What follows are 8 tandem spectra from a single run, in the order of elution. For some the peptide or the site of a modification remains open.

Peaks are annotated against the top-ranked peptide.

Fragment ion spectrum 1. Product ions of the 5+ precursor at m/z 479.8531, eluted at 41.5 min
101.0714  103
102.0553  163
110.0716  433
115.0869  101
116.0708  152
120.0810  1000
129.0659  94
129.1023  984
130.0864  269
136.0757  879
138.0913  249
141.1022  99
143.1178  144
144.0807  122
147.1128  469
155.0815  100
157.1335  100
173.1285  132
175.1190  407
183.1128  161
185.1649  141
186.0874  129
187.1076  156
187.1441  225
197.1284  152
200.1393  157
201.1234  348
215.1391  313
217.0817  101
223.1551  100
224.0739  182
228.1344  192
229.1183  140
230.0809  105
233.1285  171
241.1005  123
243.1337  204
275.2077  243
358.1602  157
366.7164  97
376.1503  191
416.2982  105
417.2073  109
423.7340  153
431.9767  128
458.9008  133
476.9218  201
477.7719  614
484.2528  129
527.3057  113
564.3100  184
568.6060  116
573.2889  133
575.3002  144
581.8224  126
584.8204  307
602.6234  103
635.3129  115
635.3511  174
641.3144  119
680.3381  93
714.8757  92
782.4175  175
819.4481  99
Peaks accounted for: 101.0714 = imm Q | 102.0553 = imm E | 110.0716 = imm H | 115.0869 = a2 | 120.0810 = imm F | 129.1023 = y1-H2O | 130.0864 = y1-NH3 | 136.0757 = imm Y | 147.1128 = y1 | 187.1076 = y3-NH3++ | 275.2077 = y2 | 476.9218 = y12+++ | 484.2528 = b9++ | 584.8204 = y10++ | 635.3511 = b6 | 714.8757 = y12++ | 782.4175 = b7
Proposed peptides:
  AAEHILFGQPYEVPERPADKK | 80%
  another sequence or form | 20%

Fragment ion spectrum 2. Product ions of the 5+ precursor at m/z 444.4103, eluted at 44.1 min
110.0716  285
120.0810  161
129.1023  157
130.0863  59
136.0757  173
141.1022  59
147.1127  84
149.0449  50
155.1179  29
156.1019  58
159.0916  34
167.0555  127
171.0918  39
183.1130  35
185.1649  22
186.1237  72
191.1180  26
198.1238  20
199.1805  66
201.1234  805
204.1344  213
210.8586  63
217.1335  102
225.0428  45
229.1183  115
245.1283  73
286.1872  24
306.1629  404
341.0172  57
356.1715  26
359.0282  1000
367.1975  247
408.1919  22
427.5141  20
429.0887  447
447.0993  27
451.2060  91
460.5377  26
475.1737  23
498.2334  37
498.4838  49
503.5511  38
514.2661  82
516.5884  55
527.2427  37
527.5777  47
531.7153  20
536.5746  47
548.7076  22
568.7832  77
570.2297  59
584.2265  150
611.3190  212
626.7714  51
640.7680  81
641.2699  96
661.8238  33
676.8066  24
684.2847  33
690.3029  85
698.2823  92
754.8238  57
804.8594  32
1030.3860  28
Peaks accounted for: 110.0716 = imm H | 120.0810 = imm F | 129.1023 = y1-H2O | 130.0863 = y1-NH3 | 136.0757 = imm Y | 147.1127 = y1 | 186.1237 = y2-H2O | 201.1234 = a2 | 204.1344 = y2 | 217.1335 = PF-CO internal | 229.1183 = b2 | 245.1283 = PF internal | 306.1629 = y5++ | 356.1715 = AFH internal | 367.1975 = y3 | 408.1919 = PFY internal | 503.5511 = b12+++ | 514.2661 = y4 | 536.5746 = b13+++ | 611.3190 = y5 | 698.2823 = b11++ | 754.8238 = b12++
Proposed peptides:
  DIAFHSM[+15.9949]C[+71.0371]EHHLVPFYGK | 90%

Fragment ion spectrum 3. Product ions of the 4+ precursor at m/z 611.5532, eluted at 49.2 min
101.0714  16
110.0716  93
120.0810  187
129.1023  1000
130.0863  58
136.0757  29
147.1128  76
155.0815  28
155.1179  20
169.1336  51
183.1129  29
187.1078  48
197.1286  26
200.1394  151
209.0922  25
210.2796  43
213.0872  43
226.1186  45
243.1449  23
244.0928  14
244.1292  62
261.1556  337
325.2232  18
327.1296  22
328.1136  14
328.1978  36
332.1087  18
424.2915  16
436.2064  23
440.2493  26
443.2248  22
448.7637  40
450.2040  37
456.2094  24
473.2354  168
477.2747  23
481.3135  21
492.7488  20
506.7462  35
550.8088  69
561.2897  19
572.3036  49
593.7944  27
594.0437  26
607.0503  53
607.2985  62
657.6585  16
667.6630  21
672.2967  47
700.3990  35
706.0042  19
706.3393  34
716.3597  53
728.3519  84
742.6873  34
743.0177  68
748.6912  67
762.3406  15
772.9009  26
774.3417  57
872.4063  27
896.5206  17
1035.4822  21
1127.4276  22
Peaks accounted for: 101.0714 = imm Q | 110.0716 = imm H | 120.0810 = imm F | 129.1023 = y1-H2O | 130.0863 = y1-NH3 | 147.1128 = y1 | 155.0815 = GP internal | 169.1336 = PV-CO internal | 183.1129 = b2-NH3 | 197.1286 = PV internal | 200.1394 = b2 | 213.0872 = PD internal | 243.1449 = y2-H2O | 244.0928 = QD internal | 244.1292 = y2-NH3 | 261.1556 = y2 | 325.2232 = PVK internal | 327.1296 = PDN internal | 328.1978 = b3 | 332.1087 = TDD internal | 424.2915 = PVKV internal | 440.2493 = y8-NH3++ | 443.2248 = b4 | 448.7637 = y8++ | 450.2040 = b8++ | 456.2094 = y4-NH3 | 473.2354 = y4 | 477.2747 = y9++ | 506.7462 = b9++ | 550.8088 = y10++ | 561.2897 = y15+++ | 572.3036 = y5 | 593.7944 = y21++++ | 594.0437 = y21++++ iso1 | 607.0503 = p-H2O++++ | 607.2985 = p-NH3++++ | 657.6585 = b18+++ | 667.6630 = y18+++ | 672.2967 = b12++ | 700.3990 = y6 | 706.0042 = y19+++ | 706.3393 = y19+++ iso1 | 716.3597 = y13++ | 728.3519 = b20+++ | 748.6912 = y20+++ | 762.3406 = b7 | 772.9009 = y14++ | 774.3417 = b14++ | 872.4063 = b16++ | 896.5206 = y8
Proposed peptides:
  AKQDGFDHLTDDFGPVKVPDNK | 99%
Theoretical neutral mass: 2442.1816 Da

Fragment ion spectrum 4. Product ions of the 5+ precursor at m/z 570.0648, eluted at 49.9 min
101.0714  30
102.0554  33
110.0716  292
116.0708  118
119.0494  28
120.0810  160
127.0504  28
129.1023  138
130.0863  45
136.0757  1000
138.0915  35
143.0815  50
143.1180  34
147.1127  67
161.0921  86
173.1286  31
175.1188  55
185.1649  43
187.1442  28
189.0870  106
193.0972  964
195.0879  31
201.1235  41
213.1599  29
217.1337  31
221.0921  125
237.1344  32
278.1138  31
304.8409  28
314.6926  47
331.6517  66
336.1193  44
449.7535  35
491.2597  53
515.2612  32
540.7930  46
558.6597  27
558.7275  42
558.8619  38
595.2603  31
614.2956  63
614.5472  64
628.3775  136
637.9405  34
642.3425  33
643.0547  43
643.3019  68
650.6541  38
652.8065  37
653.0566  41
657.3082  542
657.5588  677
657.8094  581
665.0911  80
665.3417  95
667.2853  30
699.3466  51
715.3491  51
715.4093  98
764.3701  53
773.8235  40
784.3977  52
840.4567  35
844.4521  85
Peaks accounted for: 102.0554 = imm E | 110.0716 = imm H | 120.0810 = imm F | 136.0757 = imm Y | 161.0921 = ST-CO internal | 173.1286 = LS-CO internal | 175.1188 = y1 | 189.0870 = ST internal | 193.0972 = a2 | 195.0879 = GH internal | 201.1235 = LS internal | 221.0921 = b2 | 237.1344 = VH internal | 278.1138 = b3 | 314.6926 = y6++ | 336.1193 = YGD internal | 491.2597 = y9++ | 540.7930 = y10++ | 558.6597 = y26^5 | 558.8619 = y26^5 iso1 | 628.3775 = y6 | 650.6541 = y19+++ | 699.3466 = y13++ | 715.3491 = y21+++ | 715.4093 = y7 | 764.3701 = y22+++ | 784.3977 = y15++ | 844.4521 = y8
Proposed peptides:
  GYGDYFGHSTGHGLGMEVHESPGLSVR | 99%
Theoretical neutral mass: 2845.2878 Da

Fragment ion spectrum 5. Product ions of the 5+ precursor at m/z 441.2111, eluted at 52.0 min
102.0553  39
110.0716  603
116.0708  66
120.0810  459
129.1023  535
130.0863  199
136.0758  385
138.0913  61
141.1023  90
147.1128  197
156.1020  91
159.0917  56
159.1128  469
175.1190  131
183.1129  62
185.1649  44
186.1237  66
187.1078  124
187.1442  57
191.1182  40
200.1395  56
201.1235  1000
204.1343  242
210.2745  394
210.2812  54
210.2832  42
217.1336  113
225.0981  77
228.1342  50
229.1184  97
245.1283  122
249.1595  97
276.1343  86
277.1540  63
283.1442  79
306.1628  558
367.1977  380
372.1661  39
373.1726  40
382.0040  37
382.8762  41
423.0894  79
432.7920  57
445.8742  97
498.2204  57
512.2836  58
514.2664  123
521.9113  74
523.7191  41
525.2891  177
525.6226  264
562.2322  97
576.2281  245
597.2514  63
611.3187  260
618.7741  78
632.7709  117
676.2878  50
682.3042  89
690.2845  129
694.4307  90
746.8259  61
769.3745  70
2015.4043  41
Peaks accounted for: 102.0553 = imm E | 110.0716 = imm H | 120.0810 = imm F | 129.1023 = y1-H2O | 130.0863 = y1-NH3 | 136.0758 = imm Y | 147.1128 = y1 | 186.1237 = y2-H2O | 187.1078 = y2-NH3 | 201.1235 = a2 | 204.1343 = y2 | 217.1336 = PF-CO internal | 225.0981 = HS internal | 229.1184 = b2 | 245.1283 = PF internal | 306.1628 = y5++ | 367.1977 = y3 | 372.1661 = FHS internal | 498.2204 = b12+++ | 514.2664 = y4 | 611.3187 = y5 | 690.2845 = b11++ | 746.8259 = b12++
Proposed peptides:
  DIAFHSMC[+71.0371]EHHLVPFYGK | 90%

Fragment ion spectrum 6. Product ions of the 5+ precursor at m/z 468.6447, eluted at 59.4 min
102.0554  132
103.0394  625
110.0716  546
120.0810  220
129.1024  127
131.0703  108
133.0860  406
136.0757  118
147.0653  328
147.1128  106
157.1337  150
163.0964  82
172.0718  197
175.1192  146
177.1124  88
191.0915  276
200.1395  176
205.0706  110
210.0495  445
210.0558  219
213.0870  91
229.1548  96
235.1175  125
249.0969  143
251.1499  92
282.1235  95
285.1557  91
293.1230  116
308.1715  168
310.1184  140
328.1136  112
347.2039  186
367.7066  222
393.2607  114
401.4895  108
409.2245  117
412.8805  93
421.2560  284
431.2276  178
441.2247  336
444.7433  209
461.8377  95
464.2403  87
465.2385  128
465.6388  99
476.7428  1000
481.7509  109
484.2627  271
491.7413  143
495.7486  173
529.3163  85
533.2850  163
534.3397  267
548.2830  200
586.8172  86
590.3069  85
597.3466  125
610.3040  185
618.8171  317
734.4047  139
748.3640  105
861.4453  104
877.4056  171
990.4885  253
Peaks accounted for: 102.0554 = imm E | 110.0716 = imm H | 172.0718 = GN internal | 175.1192 = y1 | 213.0870 = PD internal | 251.1499 = IH internal | 285.1557 = IGN internal | 308.1715 = GIH internal | 328.1136 = PDD internal | 347.2039 = y3 | 367.7066 = y6++ | 393.2607 = a4 | 409.2245 = y7-CH4SO++ | 412.8805 = y11+++ | 421.2560 = b4 | 431.2276 = b8++ | 441.2247 = y7++ | 444.7433 = y8-CH4SO++ | 465.2385 = p-NH3^5 | 476.7428 = y8++ | 484.2627 = y4 | 495.7486 = b9++ | 533.2850 = y9++ | 534.3397 = b5 | 586.8172 = y11-CH4SO++ | 590.3069 = y10++ | 597.3466 = y5 | 610.3040 = y11-NH3++ | 618.8171 = y11++ | 734.4047 = y6 | 861.4453 = b8 | 990.4885 = b9
Proposed peptides:
  LGIHIPDDEIGNIAM(+15.99)HIHTAR | 99%
Theoretical neutral mass: 2338.1852 Da

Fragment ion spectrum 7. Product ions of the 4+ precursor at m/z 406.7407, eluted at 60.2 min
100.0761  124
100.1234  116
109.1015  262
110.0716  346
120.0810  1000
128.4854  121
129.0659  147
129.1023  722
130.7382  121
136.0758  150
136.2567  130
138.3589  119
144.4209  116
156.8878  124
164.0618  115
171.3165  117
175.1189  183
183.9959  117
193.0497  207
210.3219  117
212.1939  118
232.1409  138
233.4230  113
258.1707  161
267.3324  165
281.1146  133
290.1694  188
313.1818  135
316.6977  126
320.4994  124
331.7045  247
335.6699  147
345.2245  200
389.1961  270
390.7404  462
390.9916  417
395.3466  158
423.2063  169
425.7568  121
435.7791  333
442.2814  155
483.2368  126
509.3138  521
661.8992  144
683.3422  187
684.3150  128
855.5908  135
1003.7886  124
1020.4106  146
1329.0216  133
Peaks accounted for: 120.0810 = imm F | 175.1189 = y1 | 232.1409 = y2 | 345.2245 = y3 | 390.7404 = p-CH4SO++++ | 390.9916 = p-CH4SO++++ iso1 | 423.2063 = b3 | 435.7791 = y8++ | 509.3138 = y9++
Proposed peptides:
  M(+15.99)FKALFGVLQKIGR | 85%
  another sequence or form | 15%
Theoretical neutral mass: 1622.9331 Da

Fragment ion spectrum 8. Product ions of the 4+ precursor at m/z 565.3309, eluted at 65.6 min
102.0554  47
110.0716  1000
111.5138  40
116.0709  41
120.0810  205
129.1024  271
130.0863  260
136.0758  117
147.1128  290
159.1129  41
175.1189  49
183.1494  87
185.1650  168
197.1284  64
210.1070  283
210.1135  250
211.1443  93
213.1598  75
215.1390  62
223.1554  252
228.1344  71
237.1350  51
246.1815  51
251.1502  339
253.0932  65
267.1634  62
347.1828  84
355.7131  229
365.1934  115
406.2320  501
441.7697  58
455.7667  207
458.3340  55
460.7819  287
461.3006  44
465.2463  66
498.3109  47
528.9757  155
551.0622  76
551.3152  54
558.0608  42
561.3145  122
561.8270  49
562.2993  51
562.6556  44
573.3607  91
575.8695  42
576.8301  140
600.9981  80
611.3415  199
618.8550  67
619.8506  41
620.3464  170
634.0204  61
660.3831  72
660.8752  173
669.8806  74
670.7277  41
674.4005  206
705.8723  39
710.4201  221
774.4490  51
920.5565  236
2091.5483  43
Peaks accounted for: no ion series assigned
Proposed peptides: unidentified

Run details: The specimen is from Bacillus subtilis subsp. subtilis str. 168. Whole-cell crosslinking mass spectrometry maps protein-protein interactions in Bacillus subtilis. Cells were crosslinked in suspension with the cleavable crosslinker DSSO, lysed, and this dataset covers the cell debris (insoluble) proteome, digested, enriched and fractionated by strong cation exchange and peptide size exclusion chromatography. Interactions were used to validate AlphaFold-Multimer structural models. Sample conditions: strain: 168; material: cell debris (insoluble fraction); treatment: in-cell crosslinking with DSSO; fraction: SCX 17-21. Peptides were generated by digestion with trypsin. The mass spectrometer used for acquisition was Q Exactive HF.